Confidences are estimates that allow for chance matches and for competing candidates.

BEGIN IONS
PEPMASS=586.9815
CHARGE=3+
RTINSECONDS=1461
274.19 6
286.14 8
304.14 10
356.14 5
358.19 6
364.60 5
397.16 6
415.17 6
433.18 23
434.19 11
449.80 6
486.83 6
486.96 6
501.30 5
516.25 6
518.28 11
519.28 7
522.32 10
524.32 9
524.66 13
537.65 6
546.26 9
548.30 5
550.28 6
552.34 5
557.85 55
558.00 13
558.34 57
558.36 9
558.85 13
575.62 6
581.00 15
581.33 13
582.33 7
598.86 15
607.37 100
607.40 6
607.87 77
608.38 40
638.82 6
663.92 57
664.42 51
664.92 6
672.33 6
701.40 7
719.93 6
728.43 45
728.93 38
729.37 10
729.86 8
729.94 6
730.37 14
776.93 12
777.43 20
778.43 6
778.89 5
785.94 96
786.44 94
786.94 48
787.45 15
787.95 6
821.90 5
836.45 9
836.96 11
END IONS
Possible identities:
1) STDELVAEVEKRNRL (0.99)
Mods: none; Theoretical neutral mass: 1757.9272 Da; Precursor error: -2.6 ppm; Intensity explained: 42%; Bonds covered: 8 of 14; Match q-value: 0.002; Observed mass: 1757.923 Da
Peak assignments: b3-H2O at 286.14, b3 at 304.14, b4-H2O at 415.17, b4 at 433.18, y8(2+) at 522.32, y13(3+) at 524.66, b5 at 546.26, y9(2+) at 557.85, y4 at 558.34, parent-H2O(3+) at 581.00, y10(2+) at 607.37, y11(2+) at 663.92, y12(2+) at 728.43, y13(2+) at 785.94, y14(2+) at 836.45

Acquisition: Sample: Homo sapiens. Sample conditions: material: neural retina; clinical group: healthy (no visual impairment). Peptides were produced with chymotrypsin as the protease. Tandem mass spectra were obtained on timsTOF Pro 2. MS2 resolution: low (0.5 m/z tolerance).